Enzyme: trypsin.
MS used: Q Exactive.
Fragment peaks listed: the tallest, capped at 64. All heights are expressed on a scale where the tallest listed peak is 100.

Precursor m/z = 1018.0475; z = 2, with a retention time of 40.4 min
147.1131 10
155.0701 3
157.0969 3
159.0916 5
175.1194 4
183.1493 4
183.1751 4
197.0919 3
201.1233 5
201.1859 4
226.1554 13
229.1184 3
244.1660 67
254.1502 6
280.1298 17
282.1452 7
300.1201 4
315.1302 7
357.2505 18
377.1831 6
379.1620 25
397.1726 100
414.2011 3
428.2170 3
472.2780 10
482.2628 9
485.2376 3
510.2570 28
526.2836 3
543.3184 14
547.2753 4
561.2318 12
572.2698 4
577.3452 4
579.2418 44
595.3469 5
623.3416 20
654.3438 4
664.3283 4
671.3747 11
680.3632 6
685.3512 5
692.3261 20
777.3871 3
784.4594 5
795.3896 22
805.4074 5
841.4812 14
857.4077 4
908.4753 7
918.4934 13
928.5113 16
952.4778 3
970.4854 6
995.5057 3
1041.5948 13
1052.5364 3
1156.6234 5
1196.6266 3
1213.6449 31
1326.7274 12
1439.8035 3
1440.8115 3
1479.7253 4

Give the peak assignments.
y1 +K = 147.11 | y2 +P = 244.17 | y3 +L = 357.25 | y4 +D = 472.28 | y5 +A = 543.32 | y6 +Q = 671.37 | y7 +L = 784.46 | y8 +G = 841.48 | y9 +S = 928.51 | y10 +L = 1041.59 | y11 +D = 1156.62 | y12 +G = 1213.64 | y13 +L = 1326.73 | y14 +L = 1439.80 | y18^2 = 918.49 | y2-H2O = 226.16 | y5-NH3 = 526.28 | y6-NH3 = 654.34 | y12-NH3 = 1196.63 | b3-NH3 = 280.13 | b4-NH3 = 377.18 | b6-NH3 = 579.24 | b7-NH3 = 692.33 | b8-NH3 = 805.41 | internal-LS = 201.12 | internal-DL = 229.12 | internal-PPS = 282.15 | internal-PSD = 300.12 | internal-QAD = 315.13 | internal-PPSD = 397.17 | internal-LQAD = 428.22 | internal-PPSDL = 510.26 | internal-PPSDLL = 623.34 | y14 M+1 = 1440.81

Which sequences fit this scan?
#1 QAPPSDLLGDLSGLQADLPK, probability 0.90

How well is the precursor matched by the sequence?
m/z (calc) = 1018.0389; error = +8.4 ppm.